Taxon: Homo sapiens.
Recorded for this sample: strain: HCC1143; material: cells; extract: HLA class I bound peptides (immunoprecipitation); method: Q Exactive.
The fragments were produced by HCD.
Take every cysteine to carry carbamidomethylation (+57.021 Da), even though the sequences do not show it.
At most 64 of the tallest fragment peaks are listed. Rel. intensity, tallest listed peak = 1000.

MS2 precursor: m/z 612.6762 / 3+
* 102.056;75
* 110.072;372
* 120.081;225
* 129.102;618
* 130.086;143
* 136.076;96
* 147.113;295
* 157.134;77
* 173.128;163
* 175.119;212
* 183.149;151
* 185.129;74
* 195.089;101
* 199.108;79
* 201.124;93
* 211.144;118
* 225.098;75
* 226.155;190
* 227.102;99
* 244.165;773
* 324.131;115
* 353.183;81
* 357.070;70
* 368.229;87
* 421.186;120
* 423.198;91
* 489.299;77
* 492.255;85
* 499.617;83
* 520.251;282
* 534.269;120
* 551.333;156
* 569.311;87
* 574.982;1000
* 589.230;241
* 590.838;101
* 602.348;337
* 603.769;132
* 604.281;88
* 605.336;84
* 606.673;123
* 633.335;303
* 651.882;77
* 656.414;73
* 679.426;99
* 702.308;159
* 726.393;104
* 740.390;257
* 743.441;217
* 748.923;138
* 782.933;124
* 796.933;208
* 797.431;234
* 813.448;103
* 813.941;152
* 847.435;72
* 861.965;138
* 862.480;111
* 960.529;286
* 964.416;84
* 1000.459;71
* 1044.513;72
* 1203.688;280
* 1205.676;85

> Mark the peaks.
147.113 -> y1 +K, 244.165 -> y2 +P, 551.333 -> y5 +GHL, 679.426 -> y6 +K, 489.299 -> y10^2, 1203.688 -> y12 +PE, 602.348 -> y12^2, 651.882 -> y13^2 +V, 748.923 -> y15^2 +GH, 499.617 -> y15^3, 813.448 -> y16^2 +E, 861.965 -> y17^2 +P, 574.982 -> y17^3, 211.144 -> b2 +LP, 534.269 -> b5 +EGH, 633.335 -> b6 +V, 1044.513 -> b11, 740.390 -> b15^2, 796.933 -> b16^2 +L, 129.102 -> y1-H2O, 130.086 -> y1-NH3, 226.155 -> y2-H2O, 183.149 -> a2, 606.673 -> precursor-H2O^3, 324.131 -> internal EGH, 421.186 -> internal PEGH, 423.198 -> internal EGHV, 520.251 -> internal PEGHV, 102.056 -> imm E, 110.072 -> imm H, 797.431 -> b16^2 13C

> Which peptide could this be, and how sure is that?
  LPEGHVPEGAGLKGHLPK, high